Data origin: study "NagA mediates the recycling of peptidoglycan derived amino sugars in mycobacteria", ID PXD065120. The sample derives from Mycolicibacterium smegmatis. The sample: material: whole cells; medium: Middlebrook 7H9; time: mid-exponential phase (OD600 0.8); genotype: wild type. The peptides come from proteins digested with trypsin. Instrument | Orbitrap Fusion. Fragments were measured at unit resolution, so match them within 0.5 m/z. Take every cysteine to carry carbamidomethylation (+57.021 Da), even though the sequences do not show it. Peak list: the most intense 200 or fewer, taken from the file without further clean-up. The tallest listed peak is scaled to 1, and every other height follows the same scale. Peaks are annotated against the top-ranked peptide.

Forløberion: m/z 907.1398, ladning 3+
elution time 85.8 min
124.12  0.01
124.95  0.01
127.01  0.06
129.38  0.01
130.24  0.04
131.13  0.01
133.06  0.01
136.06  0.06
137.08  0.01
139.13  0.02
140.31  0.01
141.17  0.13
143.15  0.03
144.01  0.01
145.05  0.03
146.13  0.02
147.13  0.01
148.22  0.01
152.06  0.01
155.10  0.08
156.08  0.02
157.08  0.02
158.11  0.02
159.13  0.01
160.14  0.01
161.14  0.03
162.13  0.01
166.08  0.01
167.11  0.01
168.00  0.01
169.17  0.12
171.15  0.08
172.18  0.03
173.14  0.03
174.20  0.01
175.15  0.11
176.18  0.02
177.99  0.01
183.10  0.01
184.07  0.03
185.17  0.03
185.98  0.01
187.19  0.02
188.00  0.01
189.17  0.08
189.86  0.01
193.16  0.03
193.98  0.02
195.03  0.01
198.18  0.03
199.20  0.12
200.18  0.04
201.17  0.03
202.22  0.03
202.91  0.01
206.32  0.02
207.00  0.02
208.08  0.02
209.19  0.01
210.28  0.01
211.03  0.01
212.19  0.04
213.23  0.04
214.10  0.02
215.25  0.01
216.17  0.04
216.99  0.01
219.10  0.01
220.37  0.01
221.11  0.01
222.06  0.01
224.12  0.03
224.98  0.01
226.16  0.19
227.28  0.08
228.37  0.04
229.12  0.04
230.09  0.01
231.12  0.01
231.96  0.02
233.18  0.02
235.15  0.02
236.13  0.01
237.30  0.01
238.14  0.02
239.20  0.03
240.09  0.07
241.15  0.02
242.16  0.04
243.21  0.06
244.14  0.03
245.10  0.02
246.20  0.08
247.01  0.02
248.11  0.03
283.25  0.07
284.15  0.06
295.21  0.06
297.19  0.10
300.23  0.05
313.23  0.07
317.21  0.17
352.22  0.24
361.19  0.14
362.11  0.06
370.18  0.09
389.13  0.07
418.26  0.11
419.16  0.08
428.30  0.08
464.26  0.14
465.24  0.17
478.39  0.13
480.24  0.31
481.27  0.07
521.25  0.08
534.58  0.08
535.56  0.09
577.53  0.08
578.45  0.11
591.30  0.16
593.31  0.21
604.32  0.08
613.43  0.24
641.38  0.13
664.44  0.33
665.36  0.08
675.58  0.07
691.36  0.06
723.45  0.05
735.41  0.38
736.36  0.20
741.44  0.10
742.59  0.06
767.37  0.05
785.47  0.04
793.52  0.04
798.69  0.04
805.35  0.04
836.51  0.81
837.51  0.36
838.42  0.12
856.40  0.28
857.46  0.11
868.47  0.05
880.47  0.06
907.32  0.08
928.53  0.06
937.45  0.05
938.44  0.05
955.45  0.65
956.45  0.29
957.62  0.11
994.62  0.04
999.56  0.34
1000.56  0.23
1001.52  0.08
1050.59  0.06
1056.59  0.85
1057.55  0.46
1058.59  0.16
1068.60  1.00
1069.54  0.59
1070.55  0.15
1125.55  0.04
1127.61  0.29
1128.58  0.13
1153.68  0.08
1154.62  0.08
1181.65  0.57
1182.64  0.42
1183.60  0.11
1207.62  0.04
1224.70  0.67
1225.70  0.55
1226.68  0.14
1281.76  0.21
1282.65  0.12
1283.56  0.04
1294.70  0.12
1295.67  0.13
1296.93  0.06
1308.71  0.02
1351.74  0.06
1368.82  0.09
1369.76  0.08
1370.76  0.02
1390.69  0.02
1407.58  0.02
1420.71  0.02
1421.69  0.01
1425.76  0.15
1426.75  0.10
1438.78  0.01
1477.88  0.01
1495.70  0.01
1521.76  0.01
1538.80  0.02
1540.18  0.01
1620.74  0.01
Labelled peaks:
1068.60: b10
1056.59: y10
836.51: y8
1224.70: y12
955.45: b9
1069.54: b10 iso1
1181.65: b11
1225.70: y12 iso1
1057.55: y10 iso1
1182.64: b11 iso1
735.41: y7
837.51: y8 iso1
999.56: y9
664.44: y6
480.24: y4
1127.61: y11
956.45: b9 iso1
856.40: b8
1000.56: y9 iso1
1281.76: y13
593.31: y5
736.36: y7 iso1
317.21: y3
591.30: b11 2+
1425.76: y15
478.39: b9 2+
1128.58: y11 iso1
641.38: y13 2+
1294.70: b12
1282.65: y13 iso1
857.46: b8 iso1
175.15: y1
297.19: y5 2+
1426.75: y15 iso1
741.44: b7
1368.82: y14
246.20: y2
665.36: y6 iso1
604.32: b6
171.15: b2-H2O
189.17: b2
1369.76: y14 iso1
1153.68: a11
481.27: y4 iso1
1050.59: b10-H2O
1351.74: b13
136.06: Imm-Y
742.59: b7 iso1
723.45: b7-H2O
300.23: y3-NH3
938.44: b9-NH3
937.45: b9-H2O
229.12: y2-NH3
1207.62: y12-NH3
248.11: a3
161.14: a2
158.11: y1-NH3
What it could be:
#1 STSQTVHDVIIIGSGPAGYTAAIYAAR 99%
Mass error: -0.0 ppm
Bond coverage: 22 of 26
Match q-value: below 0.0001
Source protein: Thioredoxin reductase (trxB, I7FW12)
Residues: 2-28
Species: Mycolicibacterium smegmatis